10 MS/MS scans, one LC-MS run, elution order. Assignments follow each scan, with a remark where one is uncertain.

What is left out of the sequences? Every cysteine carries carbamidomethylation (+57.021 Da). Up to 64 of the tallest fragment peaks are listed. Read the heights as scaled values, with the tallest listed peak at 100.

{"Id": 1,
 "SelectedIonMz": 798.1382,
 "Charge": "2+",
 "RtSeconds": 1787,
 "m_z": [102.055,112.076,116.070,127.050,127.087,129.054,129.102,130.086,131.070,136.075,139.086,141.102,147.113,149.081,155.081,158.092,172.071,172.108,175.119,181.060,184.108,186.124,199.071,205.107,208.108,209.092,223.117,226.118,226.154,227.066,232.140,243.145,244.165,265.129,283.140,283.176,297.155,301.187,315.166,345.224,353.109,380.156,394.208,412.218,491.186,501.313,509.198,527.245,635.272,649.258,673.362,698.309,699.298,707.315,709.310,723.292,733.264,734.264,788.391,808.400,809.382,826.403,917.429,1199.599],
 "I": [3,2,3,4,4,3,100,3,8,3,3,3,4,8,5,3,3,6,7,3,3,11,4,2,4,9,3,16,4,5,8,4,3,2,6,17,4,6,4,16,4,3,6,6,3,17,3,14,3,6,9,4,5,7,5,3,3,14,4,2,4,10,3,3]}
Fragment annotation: none
Peptide candidates: no confident match

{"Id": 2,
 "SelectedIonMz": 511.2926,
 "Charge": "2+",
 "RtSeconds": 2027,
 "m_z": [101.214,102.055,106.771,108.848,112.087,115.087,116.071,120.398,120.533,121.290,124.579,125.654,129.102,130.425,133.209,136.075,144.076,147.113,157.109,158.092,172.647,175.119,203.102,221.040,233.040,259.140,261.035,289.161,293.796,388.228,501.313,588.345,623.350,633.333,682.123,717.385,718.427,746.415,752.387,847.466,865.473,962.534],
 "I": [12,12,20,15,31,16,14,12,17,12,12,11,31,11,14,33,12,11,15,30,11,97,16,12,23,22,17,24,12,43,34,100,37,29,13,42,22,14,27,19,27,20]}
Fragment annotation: y1 (175.119); y5 (623.350); y6 (752.387); y7 (865.473); b5 (633.333); b6 (746.415); b7 (847.466); y1-H2O (157.109); y1-NH3 (158.092); y2-NH3 (259.140); a6 (718.427); imm. E (102.055); imm. R-NH3 (112.087); imm. Y (136.075)
Peptide candidates:
1. RLEAYLTR (confident)
Formula: C45H76N14O13 | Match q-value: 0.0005

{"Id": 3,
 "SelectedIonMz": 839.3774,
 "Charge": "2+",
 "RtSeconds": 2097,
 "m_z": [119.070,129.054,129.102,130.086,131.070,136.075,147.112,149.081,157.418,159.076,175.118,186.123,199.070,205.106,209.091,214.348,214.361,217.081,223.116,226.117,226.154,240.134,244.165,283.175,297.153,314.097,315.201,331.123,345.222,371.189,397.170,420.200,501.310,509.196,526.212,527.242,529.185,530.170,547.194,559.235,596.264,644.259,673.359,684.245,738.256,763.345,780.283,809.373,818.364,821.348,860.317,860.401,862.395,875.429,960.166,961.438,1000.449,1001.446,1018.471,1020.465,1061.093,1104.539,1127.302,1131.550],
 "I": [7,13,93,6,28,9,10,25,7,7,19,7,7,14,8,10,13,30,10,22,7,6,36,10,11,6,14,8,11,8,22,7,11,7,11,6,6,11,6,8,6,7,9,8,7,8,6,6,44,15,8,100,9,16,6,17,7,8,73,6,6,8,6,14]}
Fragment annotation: y1 (175.118); y4 (420.200); y7 (763.345); y8 (860.401); y9 (961.438); y10 (1018.471); y11 (1131.550); b2 (217.081); b5 (547.194); b8 (818.364); y10-H2O (1000.449); y10-NH3 (1001.446); b2-H2O (199.070); b5-H2O (529.185); b5-NH3 (530.170); internal-TDN (331.123)
Peptide candidates:
1. TDTDNLGTPQNTGGMR (confident)
Formula: C65H108N22O28S | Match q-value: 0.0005

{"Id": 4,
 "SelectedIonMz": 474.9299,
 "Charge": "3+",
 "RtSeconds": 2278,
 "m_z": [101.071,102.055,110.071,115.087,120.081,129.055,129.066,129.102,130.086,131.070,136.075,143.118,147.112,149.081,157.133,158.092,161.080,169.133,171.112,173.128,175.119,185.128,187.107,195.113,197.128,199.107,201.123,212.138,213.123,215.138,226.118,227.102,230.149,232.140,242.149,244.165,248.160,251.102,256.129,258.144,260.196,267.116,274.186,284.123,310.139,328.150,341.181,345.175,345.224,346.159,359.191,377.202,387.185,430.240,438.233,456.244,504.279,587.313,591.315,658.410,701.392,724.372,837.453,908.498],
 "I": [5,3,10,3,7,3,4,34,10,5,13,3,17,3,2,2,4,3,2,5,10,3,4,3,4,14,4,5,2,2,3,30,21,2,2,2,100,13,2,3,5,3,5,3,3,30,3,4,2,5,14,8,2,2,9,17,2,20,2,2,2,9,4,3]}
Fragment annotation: y1 (175.119); y2 (274.186); y5 (587.313); y6 (724.372); y7 (837.453); y8 (908.498); y9^2 (504.279); y11^2 (591.315); b2 (129.066); b3 (242.149); y1-NH3 (158.092); a2 (101.071); imm. E (102.055); imm. H (110.071)
Peptide candidates:
1. GAISSVALHPSEVR (confident)
Formula: C61H103N19O20 | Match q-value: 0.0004

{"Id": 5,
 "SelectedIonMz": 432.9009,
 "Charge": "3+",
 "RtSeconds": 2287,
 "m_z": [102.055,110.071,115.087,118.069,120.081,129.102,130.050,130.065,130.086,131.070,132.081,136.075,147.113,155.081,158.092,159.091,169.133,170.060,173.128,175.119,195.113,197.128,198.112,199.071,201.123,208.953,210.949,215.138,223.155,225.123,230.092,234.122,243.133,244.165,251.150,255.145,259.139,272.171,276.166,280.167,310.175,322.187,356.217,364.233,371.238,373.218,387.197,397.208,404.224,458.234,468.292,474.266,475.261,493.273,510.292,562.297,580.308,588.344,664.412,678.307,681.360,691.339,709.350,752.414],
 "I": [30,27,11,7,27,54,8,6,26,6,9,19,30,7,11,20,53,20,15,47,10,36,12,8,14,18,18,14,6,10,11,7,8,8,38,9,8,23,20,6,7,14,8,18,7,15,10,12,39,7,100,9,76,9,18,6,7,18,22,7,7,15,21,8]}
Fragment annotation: none
Peptide candidates: no peptide assigned

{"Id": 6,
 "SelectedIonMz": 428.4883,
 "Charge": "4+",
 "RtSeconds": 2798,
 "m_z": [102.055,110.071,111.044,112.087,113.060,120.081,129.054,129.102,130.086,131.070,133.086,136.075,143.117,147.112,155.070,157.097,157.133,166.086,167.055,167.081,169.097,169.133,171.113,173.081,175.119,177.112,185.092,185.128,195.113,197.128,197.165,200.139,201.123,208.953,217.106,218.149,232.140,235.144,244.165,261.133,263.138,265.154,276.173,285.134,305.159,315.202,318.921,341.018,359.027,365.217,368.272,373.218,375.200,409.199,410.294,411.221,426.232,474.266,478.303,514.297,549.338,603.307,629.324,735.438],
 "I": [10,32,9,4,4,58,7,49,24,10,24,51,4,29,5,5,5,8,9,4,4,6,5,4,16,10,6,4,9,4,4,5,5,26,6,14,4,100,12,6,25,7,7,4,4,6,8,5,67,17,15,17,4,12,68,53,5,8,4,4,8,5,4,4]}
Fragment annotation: y1 (147.112); y2 (218.149); y3 (365.217); y4 (478.303); y5 (549.338); y7 (735.438); y1-H2O (129.102); y1-NH3 (130.086); y2-H2O (200.139); y2-NH3 (201.123); imm. E (102.055); imm. H (110.071); imm. F (120.081)
Peptide candidates:
1. KLSEHFHPSVALFAK (probable)
Formula: C81H123N21O20 | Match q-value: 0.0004

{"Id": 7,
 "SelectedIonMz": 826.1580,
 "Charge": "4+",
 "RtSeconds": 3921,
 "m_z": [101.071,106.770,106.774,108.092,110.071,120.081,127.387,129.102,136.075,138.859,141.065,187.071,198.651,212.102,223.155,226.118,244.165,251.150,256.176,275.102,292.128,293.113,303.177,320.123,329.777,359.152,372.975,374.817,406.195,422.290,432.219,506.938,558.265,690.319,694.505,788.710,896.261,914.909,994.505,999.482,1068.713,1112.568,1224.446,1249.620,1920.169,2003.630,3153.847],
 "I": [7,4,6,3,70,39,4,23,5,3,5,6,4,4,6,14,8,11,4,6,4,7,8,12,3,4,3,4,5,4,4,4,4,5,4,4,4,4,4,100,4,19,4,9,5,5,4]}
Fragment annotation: none
Peptide candidates: unassigned

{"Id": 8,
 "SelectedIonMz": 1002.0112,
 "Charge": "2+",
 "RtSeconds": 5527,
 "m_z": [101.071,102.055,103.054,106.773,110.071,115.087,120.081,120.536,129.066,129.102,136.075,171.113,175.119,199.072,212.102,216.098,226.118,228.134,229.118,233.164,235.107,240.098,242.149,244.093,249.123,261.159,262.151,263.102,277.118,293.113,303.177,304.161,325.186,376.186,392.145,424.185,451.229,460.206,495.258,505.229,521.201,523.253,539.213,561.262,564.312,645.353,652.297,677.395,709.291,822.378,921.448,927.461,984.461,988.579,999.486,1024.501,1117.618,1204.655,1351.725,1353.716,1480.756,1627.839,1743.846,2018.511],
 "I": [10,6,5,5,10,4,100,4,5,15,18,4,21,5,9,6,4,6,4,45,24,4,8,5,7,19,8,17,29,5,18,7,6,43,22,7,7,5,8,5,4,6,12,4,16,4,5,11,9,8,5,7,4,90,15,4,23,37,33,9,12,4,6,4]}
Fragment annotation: y1 (175.119); y2 (304.161); y3 (451.229); y4 (564.312); y5 (677.395); y8 (988.579); y9 (1117.618); y10 (1204.655); y11 (1351.725); y12 (1480.756); y13 (1627.839); b2 (261.159); b3 (376.186); b4 (523.253); b5 (652.297); a2 (233.164); a4 (495.258); internal-ID (229.118); internal-FS (235.107); internal-FE-CO (249.123); internal-DF (263.102); internal-FE (277.118); internal-DFE (392.145); internal-FEF (424.185); internal-IDFE (505.229); internal-DFEF (539.213); imm. E (102.055); imm. F (120.081)
Peptide candidates:
1. FIDFEFSEPTIILFER (confident)
Formula: C97H139N19O27 | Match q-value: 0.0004

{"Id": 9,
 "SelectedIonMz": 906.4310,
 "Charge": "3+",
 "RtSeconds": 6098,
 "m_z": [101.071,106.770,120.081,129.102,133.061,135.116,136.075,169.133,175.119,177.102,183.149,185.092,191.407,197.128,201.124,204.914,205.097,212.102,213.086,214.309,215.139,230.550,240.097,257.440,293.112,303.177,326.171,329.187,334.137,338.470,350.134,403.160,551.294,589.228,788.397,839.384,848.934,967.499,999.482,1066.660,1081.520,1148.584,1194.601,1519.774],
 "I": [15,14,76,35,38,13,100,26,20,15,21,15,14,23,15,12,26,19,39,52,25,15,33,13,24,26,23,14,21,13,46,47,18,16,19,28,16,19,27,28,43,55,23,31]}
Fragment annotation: y1 (175.119); y4 (551.294); y9 (1081.520); y10 (1194.601); y13 (1519.774); b2 (240.097); b3 (403.160); b5 (589.228); a2 (212.102); internal-IPD (326.171); internal-GFE (334.137); internal-YEG (350.134); imm. Q (101.071); imm. F (120.081); imm. Y (136.075)
Peptide candidates:
1. [-17.0265]-QQYEGYGFEIPDILDSNTLQTFR (probable)
Formula: C123H177N29O41 | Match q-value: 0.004

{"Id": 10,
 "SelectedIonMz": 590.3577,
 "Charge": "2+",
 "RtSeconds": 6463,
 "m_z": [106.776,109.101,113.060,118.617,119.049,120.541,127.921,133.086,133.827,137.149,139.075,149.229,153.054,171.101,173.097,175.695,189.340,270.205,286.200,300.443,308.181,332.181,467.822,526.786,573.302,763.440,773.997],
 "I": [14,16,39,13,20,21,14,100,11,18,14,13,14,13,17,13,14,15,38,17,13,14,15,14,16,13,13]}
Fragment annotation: none
Peptide candidates: unassigned

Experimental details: Source organism: Mus musculus. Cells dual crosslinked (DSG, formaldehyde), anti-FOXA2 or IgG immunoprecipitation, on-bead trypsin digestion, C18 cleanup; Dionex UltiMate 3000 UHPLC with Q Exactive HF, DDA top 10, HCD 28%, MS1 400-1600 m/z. Conditions of this sample: strain: Fh1-/- clone 1 cell line; material: cells; genotype: Fh1 knockout; time: 48 hours culture; extract: RIME immunoprecipitation, on-bead tryptic digest. Peptides were generated by digestion with trypsin. The spectra come from Q Exactive HF, and fragmentation was by HCD.